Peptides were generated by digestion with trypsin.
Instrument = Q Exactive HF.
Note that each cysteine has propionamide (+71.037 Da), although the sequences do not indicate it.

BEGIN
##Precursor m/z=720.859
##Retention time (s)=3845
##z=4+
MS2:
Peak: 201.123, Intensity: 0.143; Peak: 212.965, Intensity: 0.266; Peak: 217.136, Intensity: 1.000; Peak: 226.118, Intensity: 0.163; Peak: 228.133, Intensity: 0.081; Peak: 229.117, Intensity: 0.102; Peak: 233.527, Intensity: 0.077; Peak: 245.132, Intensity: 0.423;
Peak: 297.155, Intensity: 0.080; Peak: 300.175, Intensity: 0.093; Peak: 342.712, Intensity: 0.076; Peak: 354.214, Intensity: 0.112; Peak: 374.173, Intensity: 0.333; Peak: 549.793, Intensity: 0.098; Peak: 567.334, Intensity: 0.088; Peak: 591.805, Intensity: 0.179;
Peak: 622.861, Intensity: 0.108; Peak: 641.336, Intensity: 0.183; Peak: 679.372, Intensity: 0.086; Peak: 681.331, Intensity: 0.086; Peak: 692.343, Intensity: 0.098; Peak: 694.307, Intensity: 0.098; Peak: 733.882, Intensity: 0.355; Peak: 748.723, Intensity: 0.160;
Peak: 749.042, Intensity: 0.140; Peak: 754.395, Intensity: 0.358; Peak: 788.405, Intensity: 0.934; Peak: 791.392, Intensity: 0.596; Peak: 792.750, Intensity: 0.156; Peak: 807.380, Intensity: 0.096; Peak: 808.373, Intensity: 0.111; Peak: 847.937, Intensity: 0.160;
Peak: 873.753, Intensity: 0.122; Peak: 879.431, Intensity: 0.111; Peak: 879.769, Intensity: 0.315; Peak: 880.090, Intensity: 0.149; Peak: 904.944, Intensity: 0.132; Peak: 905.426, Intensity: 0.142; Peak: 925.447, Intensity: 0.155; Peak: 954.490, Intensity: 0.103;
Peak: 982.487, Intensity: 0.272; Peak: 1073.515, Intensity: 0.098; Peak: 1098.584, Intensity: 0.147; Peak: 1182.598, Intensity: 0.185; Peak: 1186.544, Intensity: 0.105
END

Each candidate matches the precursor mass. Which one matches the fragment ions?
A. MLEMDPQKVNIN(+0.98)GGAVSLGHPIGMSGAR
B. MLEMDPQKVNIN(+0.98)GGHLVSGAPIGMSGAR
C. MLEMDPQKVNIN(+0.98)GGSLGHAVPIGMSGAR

Answer: A
Tally of matched b and y ions: 17 for A, 13 for B and 14 for C.

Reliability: 98%
Explained peaks:
- 201.123: internal-SL
- 217.136: a2
- 226.118: internal-PQ
- 228.133: internal-NI
- 229.117: internal-IN(+0.98)
- 245.132: b2
- 354.214: internal-PQK
- 374.173: b3
- 591.805: y12(2+)
- 641.336: y13(2+)
- 679.372: y21(3+)
- 733.882: y16(2+)
- 754.395: y23(3+)
- 788.405: y8
- 791.392: y17(2+)
- 792.750: y24(3+)
- 847.937: y18(2+)
- 879.431: y26(3+)
- 879.769: y26(3+) 13C
- 904.944: y19(2+)
- 954.490: y20(2+)
- 982.487: y10
- 1182.598: y12
- 1186.544: b10